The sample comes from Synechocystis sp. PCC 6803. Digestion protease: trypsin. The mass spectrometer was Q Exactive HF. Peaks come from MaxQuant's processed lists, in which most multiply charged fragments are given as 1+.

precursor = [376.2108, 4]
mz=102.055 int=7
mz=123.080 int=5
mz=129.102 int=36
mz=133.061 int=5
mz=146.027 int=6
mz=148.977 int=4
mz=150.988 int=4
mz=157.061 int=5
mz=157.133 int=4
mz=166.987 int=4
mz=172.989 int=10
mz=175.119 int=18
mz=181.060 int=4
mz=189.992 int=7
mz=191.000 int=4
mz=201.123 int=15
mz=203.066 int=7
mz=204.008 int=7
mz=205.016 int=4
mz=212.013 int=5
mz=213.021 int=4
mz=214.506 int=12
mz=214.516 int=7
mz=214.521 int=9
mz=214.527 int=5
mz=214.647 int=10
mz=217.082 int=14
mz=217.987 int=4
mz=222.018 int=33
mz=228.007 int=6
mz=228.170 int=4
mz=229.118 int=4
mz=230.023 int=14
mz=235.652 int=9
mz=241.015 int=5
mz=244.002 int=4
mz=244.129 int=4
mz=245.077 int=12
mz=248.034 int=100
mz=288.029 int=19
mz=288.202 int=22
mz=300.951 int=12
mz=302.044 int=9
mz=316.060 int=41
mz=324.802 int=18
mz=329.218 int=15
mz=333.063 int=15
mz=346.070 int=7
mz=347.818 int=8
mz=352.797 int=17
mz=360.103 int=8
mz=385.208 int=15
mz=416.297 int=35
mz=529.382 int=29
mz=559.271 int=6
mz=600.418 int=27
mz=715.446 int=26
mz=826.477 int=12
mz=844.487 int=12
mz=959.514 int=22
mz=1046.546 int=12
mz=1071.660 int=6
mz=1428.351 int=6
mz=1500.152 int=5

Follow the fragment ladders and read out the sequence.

The precursor m/z of 376.2108 at charge 4+ translates to a neutral mass of 1500.814 Da.

y ladder, read from the C-terminal end, beginning with water plus a proton (19.018):
y1 175.119: +156.101 = R
y2 288.202: +113.083 = L/I
y3 416.297: +128.095 = K
y4 529.382: +113.085 = L/I
y5 600.418: +71.036 = A
y6 715.446: +115.028 = D
y7 844.487: +129.041 = E
y8 959.514: +115.027 = D
y9 1046.546: +87.032 = S
Last y ion to MH+: 455.28 = a gap (residues unknown)

Putting the steps together: {455.28}SDEDALKLR. This is not a full sequence. L stands for leucine or isoleucine, which have the same mass.

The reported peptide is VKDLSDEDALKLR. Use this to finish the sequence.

Gap 455.28 -> VKDL (455.274)
The whole peptide comes to 1500.815 Da, against 1500.814 measured.

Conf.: 0.99
Ions assigned: 175.119 (y1 +R); 288.202 (y2 +L); 416.297 (y3 +K); 529.382 (y4 +L); 600.418 (y5 +A); 715.446 (y6 +D); 844.487 (y7 +E); 959.514 (y8 +D); 1046.546 (y9 +S); 228.170 (b2 +VK); 826.477 (y7-18); 360.103 (internal DED); 102.055 (immonium E)